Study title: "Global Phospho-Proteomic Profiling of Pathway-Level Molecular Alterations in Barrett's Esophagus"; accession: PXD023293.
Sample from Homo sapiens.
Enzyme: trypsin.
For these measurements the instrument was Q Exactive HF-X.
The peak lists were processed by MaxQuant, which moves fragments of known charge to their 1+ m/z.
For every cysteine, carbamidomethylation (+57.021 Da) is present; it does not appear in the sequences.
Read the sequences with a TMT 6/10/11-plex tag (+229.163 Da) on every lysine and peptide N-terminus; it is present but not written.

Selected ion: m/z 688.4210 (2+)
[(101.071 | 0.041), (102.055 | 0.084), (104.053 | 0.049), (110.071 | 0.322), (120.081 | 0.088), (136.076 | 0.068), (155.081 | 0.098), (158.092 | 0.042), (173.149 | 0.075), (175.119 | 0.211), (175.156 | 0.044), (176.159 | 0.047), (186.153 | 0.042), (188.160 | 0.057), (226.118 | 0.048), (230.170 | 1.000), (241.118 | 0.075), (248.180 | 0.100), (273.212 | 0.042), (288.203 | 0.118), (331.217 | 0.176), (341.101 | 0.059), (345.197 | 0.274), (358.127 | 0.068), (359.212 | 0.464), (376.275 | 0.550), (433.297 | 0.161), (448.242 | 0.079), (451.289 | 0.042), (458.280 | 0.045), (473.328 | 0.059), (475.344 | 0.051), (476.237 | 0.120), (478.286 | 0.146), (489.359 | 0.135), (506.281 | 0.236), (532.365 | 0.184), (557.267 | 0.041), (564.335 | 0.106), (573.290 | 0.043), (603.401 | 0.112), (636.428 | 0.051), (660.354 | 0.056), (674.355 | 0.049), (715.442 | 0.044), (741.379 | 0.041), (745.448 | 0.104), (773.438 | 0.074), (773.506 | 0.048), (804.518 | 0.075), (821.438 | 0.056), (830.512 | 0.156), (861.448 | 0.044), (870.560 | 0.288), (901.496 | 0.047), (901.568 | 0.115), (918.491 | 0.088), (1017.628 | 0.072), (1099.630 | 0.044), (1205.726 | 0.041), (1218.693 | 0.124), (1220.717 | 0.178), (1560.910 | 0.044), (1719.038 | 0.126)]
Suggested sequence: EFPGLAGVK (confident)
Mods: only the fixed ones | Theoretical neutral mass: 1374.8277 Da | Mass error: -0.2 ppm | Matched intensity: 49% | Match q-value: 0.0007 | From protein: Thioredoxin domain-containing protein 5 (TXNDC5, Q8NBS9) | Location: 367-375
Peak assignments:
102.055 → Imm-E
120.081 → Imm-F
230.170 → cleaved tag
331.217 → a1
359.212 → b1
376.275 → y1
475.344 → y2
478.286 → a2
506.281 → b2
532.365 → y3
603.401 → y4
660.354 → b4
745.448 → a5
773.438 → b5
773.506 → y6
870.560 → y7
901.496 → b7
1017.628 → y8